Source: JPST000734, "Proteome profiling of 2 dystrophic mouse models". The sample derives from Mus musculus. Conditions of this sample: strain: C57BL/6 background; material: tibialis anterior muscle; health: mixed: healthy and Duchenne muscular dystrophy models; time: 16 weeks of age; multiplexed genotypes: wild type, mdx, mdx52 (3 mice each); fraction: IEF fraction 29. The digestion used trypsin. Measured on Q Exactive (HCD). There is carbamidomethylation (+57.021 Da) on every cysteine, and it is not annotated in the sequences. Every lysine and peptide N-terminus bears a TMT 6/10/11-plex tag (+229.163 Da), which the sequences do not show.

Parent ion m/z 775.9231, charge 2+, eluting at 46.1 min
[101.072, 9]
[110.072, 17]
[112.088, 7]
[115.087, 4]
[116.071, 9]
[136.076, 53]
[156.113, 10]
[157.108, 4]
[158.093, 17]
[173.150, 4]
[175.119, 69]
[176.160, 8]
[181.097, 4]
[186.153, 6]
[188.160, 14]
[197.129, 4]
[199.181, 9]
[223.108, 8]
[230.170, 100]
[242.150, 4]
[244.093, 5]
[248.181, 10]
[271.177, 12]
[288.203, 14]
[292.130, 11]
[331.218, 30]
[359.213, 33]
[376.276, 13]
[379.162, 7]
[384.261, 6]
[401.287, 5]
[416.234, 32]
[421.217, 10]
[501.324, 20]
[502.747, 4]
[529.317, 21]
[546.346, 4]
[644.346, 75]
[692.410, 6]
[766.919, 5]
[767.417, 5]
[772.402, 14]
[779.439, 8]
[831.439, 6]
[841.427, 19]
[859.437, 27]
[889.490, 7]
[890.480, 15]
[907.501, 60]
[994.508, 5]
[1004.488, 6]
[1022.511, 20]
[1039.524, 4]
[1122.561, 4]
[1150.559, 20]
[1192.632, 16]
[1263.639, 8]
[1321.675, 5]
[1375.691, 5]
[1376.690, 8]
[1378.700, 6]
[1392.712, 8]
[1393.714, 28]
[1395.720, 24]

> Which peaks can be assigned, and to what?
175.119 = y1, 288.203 = y2, 401.287 = y3, 692.410 = y5, 779.439 = y6, 907.501 = y7, 1192.632 = y10, 359.213 = b1, 416.234 = b2, 529.317 = b3, 644.346 = b4, 772.402 = b5, 859.437 = b6, 1150.559 = b8, 1263.639 = b9, 157.108 = y1-H2O, 158.093 = y1-NH3, 271.177 = y2-NH3, 384.261 = y3-NH3, 889.490 = y7-H2O, 890.480 = y7-NH3, 841.427 = b6-H2O, 1004.488 = b7-H2O, 331.218 = a1, 501.324 = a3, 831.439 = a6, 1122.561 = a8, 766.919 = prec-H2O²⁺, 242.150 = internal QL, 244.093 = internal DQ, 292.130 = internal YQ, 379.162 = internal QSY, 101.072 = imm. Q, 112.088 = imm. R-NH3, 136.076 = imm. Y, 230.170 = cleaved tag, 767.417 = prec-H2O²⁺ M+1

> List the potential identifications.
EGIDQSYQLLR [0.99]

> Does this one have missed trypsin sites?
Count: 0.

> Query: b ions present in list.
b1, b2, b3, b4, b5, b6, b8 and b9.

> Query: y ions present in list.
y1, y2, y3, y5, y6, y7 and y10.

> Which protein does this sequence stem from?
F-box only protein 21 (Fbxo21, Q8VDH1), residues 399 to 409.